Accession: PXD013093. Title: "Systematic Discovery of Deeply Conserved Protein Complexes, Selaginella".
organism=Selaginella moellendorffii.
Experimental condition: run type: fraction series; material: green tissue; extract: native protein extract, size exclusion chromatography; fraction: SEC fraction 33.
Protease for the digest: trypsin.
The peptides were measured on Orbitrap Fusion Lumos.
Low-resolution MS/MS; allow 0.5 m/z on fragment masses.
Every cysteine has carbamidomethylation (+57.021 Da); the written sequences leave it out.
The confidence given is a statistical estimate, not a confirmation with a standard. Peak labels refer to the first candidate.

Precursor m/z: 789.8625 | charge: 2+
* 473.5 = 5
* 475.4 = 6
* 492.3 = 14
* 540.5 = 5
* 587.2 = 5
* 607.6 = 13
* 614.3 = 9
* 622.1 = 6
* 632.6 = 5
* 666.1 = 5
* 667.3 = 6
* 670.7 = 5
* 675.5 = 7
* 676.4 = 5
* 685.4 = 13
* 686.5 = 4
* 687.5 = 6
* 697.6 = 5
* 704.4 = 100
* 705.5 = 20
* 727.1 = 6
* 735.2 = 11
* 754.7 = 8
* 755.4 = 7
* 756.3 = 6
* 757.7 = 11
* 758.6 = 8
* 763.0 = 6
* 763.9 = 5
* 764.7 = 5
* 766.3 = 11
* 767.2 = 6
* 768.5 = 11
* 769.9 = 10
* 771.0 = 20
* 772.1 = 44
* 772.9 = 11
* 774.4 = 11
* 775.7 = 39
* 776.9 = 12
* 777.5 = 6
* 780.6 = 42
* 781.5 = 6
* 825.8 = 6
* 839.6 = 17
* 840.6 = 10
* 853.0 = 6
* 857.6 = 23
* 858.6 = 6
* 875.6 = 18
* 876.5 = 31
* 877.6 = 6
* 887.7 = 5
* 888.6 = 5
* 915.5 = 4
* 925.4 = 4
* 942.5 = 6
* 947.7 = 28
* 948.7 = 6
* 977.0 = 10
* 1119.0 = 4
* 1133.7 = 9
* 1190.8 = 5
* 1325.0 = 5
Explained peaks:
ion	m/z
y4	492.3
y5 +D	607.6
y6 +P	704.4
y7 +A	775.7
y8 +T	876.5
y9 +A	947.7
y10 +W	1133.7
y11 +G	1190.8
b6	632.6
b9 +ATA	875.6
y4-NH3	475.4
y6-NH3	687.5
y7-H2O	757.7
b6-H2O	614.3
b7-H2O	685.4
b9-H2O	857.6
precursor-H2O++	780.6
y6 isotope	705.5
y7 isotope	776.9
y8 isotope	877.6
y9 isotope	948.7
Top candidate: ETTGGWATAPDGPYR [confident]
Modified residues: none; Elemental formula: C69H99N19O24; Monoisotopic mass: 1577.7110 Da; Intensity explained: 55%; Bonds covered: 8 of 14; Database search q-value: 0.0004; Precursor neutral mass: 1577.710 Da; Residues the ladder does not order: E1-G4, G12-R15